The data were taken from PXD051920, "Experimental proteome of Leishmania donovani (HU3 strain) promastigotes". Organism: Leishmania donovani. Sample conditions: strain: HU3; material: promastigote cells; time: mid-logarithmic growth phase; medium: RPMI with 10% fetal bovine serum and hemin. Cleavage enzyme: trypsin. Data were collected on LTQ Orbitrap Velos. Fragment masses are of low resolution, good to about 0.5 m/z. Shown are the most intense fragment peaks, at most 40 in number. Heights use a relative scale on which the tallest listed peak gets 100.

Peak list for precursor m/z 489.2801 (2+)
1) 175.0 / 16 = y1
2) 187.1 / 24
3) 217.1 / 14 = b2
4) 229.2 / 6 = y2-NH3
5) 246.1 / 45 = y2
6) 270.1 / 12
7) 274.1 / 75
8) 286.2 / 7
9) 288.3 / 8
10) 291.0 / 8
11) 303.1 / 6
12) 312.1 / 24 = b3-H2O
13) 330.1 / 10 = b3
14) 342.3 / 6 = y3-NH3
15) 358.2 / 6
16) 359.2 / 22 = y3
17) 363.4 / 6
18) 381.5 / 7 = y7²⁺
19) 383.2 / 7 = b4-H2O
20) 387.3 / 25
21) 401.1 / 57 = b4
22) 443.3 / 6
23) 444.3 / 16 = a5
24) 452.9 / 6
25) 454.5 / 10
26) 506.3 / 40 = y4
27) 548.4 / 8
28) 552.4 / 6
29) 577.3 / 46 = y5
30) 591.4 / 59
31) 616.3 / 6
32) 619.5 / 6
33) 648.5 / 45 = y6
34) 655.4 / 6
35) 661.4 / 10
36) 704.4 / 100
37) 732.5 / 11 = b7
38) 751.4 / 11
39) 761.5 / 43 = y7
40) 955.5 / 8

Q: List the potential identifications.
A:
* DTLAAFLAR | 99%

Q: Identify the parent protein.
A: N(6)-L-threonylcarbamoyladenine synthase (CGC20_4145, A0A504X3I5), residues 416 to 424; number of other genes with the same peptide: 4.

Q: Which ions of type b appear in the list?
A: b2, b3, b4 and b7.